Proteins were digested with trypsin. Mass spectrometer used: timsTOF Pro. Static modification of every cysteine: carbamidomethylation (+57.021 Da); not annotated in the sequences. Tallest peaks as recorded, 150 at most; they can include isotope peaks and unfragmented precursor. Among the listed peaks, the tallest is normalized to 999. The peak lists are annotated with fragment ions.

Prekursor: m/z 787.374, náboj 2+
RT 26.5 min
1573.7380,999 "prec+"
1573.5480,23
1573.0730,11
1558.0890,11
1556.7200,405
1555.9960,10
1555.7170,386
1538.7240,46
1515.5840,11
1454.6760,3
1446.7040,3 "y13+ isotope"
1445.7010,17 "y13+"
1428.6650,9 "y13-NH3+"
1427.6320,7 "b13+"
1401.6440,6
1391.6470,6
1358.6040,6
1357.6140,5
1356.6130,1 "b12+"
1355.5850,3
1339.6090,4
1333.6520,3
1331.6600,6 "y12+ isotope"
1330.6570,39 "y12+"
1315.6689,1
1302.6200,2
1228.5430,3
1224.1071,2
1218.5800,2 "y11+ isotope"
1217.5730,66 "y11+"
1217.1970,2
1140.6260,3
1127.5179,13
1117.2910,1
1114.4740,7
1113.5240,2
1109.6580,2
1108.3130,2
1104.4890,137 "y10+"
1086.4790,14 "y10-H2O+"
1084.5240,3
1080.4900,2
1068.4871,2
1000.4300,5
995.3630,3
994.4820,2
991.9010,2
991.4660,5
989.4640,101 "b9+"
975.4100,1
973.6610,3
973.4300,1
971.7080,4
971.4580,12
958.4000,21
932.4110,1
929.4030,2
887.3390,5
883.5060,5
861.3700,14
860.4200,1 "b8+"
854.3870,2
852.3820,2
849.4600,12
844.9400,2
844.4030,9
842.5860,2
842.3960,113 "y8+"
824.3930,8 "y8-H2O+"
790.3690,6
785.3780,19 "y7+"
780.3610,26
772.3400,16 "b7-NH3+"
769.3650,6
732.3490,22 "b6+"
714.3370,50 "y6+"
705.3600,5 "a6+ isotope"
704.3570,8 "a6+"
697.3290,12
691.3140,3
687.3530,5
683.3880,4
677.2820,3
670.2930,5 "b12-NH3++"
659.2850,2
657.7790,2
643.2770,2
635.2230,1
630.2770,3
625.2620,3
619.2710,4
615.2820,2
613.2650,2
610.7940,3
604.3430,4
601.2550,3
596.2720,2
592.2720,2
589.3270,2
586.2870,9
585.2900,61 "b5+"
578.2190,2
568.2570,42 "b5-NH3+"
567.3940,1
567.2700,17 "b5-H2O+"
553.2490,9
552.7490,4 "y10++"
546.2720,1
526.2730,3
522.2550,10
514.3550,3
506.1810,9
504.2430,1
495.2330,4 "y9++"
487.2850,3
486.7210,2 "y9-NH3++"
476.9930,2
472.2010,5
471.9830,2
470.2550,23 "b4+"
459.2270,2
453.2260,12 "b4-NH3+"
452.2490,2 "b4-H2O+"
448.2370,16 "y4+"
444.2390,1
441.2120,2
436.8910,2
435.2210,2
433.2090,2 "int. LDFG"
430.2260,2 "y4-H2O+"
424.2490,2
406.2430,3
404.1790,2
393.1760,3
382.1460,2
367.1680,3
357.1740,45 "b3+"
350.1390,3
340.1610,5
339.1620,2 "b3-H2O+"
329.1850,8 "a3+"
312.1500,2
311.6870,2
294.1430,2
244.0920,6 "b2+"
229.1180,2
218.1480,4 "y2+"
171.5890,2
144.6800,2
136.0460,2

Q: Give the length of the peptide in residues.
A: 14 residues long.

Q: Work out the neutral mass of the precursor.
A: The m/z less the proton mass (1.00728), all multiplied by 2, is 1572.733 Da.

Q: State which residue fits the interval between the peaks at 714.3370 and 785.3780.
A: Here the gap is 71.0410, a match for alanine (A) with its residue mass of 71.0371.

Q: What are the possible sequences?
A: QDLLDFGAEHTEAK (confidence 0.99)